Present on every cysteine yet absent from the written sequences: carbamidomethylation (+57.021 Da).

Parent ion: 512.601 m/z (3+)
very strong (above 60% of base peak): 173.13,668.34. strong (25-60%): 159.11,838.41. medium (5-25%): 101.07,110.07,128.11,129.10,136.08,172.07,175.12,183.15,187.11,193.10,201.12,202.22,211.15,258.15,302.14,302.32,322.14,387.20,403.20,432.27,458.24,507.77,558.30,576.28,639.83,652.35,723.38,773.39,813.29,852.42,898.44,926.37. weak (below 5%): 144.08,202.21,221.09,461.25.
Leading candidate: TVGYTVAAPEDTRR (99%)
Formula: C65H106N20O23
Monoisotopic mass: 1534.7740 Da
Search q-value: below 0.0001
Taxon: Bos taurus
Precursor neutral mass: 1534.781 Da
Order not fixed by the main ion series: T1-V2, P9-D11, T12-R13
Assigned peaks:
a2: 173.13
y12++: 668.34
b2: 201.12
y1: 175.12
y10++: 558.30
Y immonium: 136.08
y9++: 507.77
y3: 432.27
y6: 773.39
GYT internal: 322.14
y11++: 639.83
b3: 258.15
b4-H2O: 403.20
GY-CO internal: 193.10
y8++: 458.24
y6++: 387.20
y8-NH3: 898.44
GY internal: 221.09

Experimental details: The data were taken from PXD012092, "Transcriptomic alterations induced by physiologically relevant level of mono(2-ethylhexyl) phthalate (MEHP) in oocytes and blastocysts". The specimen is from Bos taurus. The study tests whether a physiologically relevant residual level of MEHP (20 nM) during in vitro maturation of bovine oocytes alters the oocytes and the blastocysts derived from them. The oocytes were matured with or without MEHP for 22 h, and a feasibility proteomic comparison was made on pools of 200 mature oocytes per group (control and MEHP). Recorded for this sample: material: in vitro matured oocytes (pool of 200). Proteolysis was carried out with trypsin. Which instrument? Q Exactive.